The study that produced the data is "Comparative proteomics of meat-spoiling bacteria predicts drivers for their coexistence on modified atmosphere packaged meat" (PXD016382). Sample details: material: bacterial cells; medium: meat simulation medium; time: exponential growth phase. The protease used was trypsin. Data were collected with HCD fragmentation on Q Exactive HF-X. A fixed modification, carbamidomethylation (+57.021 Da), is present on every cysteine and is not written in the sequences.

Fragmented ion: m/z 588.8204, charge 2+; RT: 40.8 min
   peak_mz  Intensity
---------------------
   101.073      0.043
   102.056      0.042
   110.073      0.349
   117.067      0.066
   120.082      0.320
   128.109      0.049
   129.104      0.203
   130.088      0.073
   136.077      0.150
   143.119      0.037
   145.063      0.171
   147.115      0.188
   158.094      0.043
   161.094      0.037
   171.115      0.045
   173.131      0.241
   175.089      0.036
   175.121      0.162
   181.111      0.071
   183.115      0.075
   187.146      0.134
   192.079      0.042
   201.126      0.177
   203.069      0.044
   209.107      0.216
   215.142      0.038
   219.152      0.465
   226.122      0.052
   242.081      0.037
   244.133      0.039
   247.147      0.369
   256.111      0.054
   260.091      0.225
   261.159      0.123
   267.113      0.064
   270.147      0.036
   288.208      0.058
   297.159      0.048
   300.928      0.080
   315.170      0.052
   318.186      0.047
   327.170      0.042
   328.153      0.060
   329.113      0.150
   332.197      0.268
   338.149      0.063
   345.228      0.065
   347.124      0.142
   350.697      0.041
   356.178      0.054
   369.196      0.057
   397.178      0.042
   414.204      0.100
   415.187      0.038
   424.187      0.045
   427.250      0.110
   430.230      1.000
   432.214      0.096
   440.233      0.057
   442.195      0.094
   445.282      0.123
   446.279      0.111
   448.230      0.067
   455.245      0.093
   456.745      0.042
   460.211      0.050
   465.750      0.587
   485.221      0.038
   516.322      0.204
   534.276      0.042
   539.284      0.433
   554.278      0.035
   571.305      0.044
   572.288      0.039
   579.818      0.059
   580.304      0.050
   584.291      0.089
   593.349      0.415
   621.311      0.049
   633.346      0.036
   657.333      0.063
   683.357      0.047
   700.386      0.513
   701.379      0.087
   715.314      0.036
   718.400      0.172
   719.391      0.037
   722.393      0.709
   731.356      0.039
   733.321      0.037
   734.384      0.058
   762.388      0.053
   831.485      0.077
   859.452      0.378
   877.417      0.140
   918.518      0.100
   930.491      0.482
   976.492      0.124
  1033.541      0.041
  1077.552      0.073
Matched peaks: y(1) (175.12); y(2) (288.21); y(3) (345.23); y(4) (446.28); y(5) (593.35); y(6) (722.39); y(7) (859.45); y(7)^2 (430.23); y(8) (930.49); y(8)^2 (465.75); y(9) (1077.55); y(9)^2 (539.28); b(2) (247.15); b(3) (318.19); b(4) (455.25); b(5) (584.29); b(6) (731.36); y(1)-NH3 (158.09); y(8)-H2O^2 (456.75); a(2) (219.15); a(4) (427.25); p-H2O^2 (579.82); p-NH3^2 (580.30); GI-CO internal (143.12); GI internal (171.12); AH-CO internal (181.11); AH internal (209.11); HE internal (267.11); AHE internal (338.15); FAH internal (356.18); FAHE internal (485.22); imm. E (102.06); imm. H (110.07); imm. F (120.08)
Putative peptide: VFAHEFTGIR [very high, 99%]
Precursor error: +14.9 ppm
Matched intensity: 54%
Cleavages seen: 9 of 9
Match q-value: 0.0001
Source protein: UTP--glucose-1-phosphate uridylyltransferase (galU, A0AAW9JYN3)
Residues: 243-252
Neutral mass: 1175.626 Da
Probably co-isolated: VTVDEVNAAMK, 2+, precursor 588.81. Ions: y(1) (147.12); b(2) (201.13); y(5) (534.28); y(6) (633.35); y(7) (762.39); y(8) (877.42); y(9) (976.49)